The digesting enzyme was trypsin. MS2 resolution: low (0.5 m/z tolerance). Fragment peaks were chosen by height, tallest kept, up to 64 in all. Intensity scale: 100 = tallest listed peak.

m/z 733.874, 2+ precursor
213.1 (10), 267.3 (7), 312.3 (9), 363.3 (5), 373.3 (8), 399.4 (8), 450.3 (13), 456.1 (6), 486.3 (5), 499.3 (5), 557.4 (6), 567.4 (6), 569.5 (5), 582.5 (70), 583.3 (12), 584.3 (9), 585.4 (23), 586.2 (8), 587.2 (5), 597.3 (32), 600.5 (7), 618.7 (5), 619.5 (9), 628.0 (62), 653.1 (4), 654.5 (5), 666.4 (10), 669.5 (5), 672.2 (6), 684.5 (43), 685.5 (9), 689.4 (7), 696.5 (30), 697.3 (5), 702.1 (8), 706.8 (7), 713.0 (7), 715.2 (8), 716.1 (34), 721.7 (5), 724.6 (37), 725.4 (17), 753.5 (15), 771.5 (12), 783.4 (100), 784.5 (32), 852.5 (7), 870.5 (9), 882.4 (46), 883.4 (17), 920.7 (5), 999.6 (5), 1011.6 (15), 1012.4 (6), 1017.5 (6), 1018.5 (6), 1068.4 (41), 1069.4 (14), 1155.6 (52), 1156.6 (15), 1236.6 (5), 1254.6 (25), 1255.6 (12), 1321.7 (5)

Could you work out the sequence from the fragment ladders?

Precursor: m/z 733.874; charge: 2+; neutral mass: 1465.733 Da.

With water plus a proton (19.018) as the starting point, the y ladder from the C-terminus reads:
y(n) 363.3: +344.3 = an unassigned stretch
y(n) 450.3: +87.0 = S
y(n) 597.3: +147.0 = maybe F, or M(+15.99)
y(n) 696.5: +99.2 = V
y(n) 783.4: +86.9 = S
y(n) 882.4: +99.0 = V
y(n) 1011.6: +129.2 = E
y(n) 1068.4: +56.8 = G
y(n) 1155.6: +87.2 = S
y(n) 1254.6: +99.0 = V
Gap from the last y ion to MH+: 212.1 = tentatively D + P, or L/I + V, order unknown

Take a proton (1.007) as the start and read the b series from the N-terminus:
b2 213.1: +212.1 = tentatively D + P, or L/I + V, order unknown
b3 312.3: +99.2 = V
b4 399.4: +87.1 = S
b(n) 585.4: +186.0 = tentatively W, or A + D, or E + G, or S + V, order unknown
b(n) 684.5: +99.1 = V
b(n) 771.5: +87.0 = S
b(n) 870.5: +99.0 = V
b(n) 1017.5: +147.0 = maybe F, or M(+15.99)

So far the sequence reads <gap 212.1>VSGEVSV<gap 147.0>S<gap 344.3>, with masses in place of the unread parts.

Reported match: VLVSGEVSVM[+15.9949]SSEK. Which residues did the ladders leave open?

VL weighs 212.152, for the gap of 212.1.
M[+15.9949] weighs 147.035, for the gap of 147.0.
SEK weighs 344.170, for the gap of 344.3.
Whole peptide: calculated 1465.733 Da, measured 1465.733.

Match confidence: near certain
Marked peaks: 213.1 -> b2 | 312.3 -> b3 | 363.3 -> y3 | 399.4 -> b4 | 450.3 -> y4 | 557.4 -> a6 | 567.4 -> b6-H2O | 585.4 -> b6 | 586.2 -> b6 M+1 | 597.3 -> y5 | 628.0 -> y12 2+ | 666.4 -> b7-H2O | 684.5 -> b7 | 685.5 -> b7 M+1 | 696.5 -> y6 | 697.3 -> y6 M+1 | 724.6 -> parent-H2O 2+ | 753.5 -> b8-H2O | 771.5 -> b8 | 783.4 -> y7 | 784.5 -> y7 M+1 | 852.5 -> b9-H2O | 870.5 -> b9 | 882.4 -> y8 | 883.4 -> y8 M+1 | 999.6 -> b10-H2O | 1011.6 -> y9 | 1012.4 -> y9 M+1 | 1017.5 -> b10 | 1068.4 -> y10 | 1069.4 -> y10 M+1 | 1155.6 -> y11 | 1156.6 -> y11 M+1 | 1236.6 -> y12-H2O | 1254.6 -> y12 | 1255.6 -> y12 M+1